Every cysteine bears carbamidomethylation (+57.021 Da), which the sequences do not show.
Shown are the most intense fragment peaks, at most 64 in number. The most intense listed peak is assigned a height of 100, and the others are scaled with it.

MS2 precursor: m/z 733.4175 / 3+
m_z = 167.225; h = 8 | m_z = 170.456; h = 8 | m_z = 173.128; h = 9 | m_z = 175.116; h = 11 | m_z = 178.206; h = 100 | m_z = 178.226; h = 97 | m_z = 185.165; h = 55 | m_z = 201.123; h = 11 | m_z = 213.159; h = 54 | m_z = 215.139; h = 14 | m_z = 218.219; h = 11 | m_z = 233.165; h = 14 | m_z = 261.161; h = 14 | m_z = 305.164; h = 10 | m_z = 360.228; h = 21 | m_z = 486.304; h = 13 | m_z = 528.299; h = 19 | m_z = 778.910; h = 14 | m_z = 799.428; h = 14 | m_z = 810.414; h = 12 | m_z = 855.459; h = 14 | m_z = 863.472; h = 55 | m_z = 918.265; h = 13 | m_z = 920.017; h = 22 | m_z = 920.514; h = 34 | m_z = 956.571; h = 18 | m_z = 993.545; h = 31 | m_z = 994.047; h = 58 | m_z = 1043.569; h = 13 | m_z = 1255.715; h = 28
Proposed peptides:
#1 LVFLGLDNAGK(+114.04)TTLLHMLK (90%)
Formula: C100H168N26O27S
Calculated monoisotopic mass: 2197.2293 Da
Precursor mass error: +0.6 ppm
Backbone bonds with an ion: 6 of 18
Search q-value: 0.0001
Order not shown by the fragments: L1-V2, G5-A9, G10-K11, T12-L15, H16-K19
Ion assignments:
a2: 185.17
b2: 213.16
b3: 360.23
y4: 528.30
b8-NH3: 855.46
y15++: 863.47
y16++: 920.02
y16++ M+1: 920.51
y8: 956.57
y17++: 993.55
y17++ M+1: 994.05
y10: 1255.72

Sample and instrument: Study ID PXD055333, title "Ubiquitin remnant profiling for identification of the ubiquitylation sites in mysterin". Species: Homo sapiens. Recorded for this sample: strain: HEK293T; material: cells; genotype: mysterin RING finger mutant (H4014N) overexpression; extract: K-ε-GG ubiquitin remnant peptide enrichment. The enzyme used for digestion was trypsin. Instrument: Orbitrap Fusion Lumos; fragmentation: HCD.